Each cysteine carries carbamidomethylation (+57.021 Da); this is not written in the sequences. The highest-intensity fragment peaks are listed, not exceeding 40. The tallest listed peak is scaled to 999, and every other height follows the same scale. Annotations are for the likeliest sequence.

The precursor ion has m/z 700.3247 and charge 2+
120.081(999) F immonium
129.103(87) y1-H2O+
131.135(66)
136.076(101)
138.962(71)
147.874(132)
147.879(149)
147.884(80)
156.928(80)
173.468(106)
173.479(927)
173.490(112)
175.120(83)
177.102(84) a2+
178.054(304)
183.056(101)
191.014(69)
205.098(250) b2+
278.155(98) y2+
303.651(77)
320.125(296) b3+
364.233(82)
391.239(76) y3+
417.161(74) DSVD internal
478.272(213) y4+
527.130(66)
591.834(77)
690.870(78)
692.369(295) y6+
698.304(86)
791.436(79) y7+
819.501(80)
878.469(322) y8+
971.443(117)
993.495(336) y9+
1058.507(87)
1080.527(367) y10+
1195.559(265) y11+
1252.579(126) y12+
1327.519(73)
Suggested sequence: FGDSDSVDVSLMK - 0.99
Mods: none
Monoisotopic mass: 1398.6337 Da
Explained intensity: 55%
Backbone bonds with an ion: 10 of 12
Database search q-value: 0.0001
Protein match: von Willebrand factor type A domain protein (DVU_2127, Q72A70)
Organism: Nitratidesulfovibrio vulgaris

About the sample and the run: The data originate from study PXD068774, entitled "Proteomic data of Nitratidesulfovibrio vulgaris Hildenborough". Origin (species): Nitratidesulfovibrio vulgaris str. Hildenborough. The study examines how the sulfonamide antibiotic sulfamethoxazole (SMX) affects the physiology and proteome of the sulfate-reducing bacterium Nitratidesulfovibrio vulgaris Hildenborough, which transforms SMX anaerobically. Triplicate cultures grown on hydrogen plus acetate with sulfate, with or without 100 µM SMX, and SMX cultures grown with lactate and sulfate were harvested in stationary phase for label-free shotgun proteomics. Proteins were proteolysed with trypsin. Precursors were fragmented using HCD; instrument: Orbitrap Fusion.